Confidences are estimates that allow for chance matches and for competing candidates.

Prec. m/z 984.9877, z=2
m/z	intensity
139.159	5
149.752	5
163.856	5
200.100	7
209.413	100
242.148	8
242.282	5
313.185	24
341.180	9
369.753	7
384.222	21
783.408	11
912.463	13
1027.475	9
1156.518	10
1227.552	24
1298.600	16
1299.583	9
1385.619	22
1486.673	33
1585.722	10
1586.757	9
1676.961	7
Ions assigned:
- 783.408: y7
- 1027.475: y9 +DE
- 1156.518: y10 +E
- 1227.552: y11 +A
- 1298.600: y12 +A
- 1385.619: y13 +S
- 1486.673: y14 +T
- 1585.722: y15 +V
- 313.185: b3 +ALQ
- 384.222: b4 +A
- 200.100: QA internal
- 242.148: LQ internal
Best candidate: ALQAVTSAAEDEYFAGGIR
Chance of being right: 0.99
Modified residues: none; Elemental formula: C86H133N23O30; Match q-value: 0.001; Precursor neutral mass: 1967.961 Da; Order not shown by the fragments: A1-Q3, D11-E12, Y13-R19

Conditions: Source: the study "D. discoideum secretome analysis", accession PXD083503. The analysed material came from Dictyostelium discoideum. The study asks which proteins starved Dictyostelium discoideum amoebae secrete, to list candidate bacteriolytic effectors acting against Pseudomonas aeruginosa. Secreted proteins from a cell-free supernatant of starved cells were identified by LC-MS/MS in a single run. Sample details: material: culture supernatant (secretome); treatment: starvation; time: 6 h; medium: phosphate buffer-sorbitol with 100 µM CaCl2. Protein cleavage by trypsin. Mass spectrometer: Q Exactive.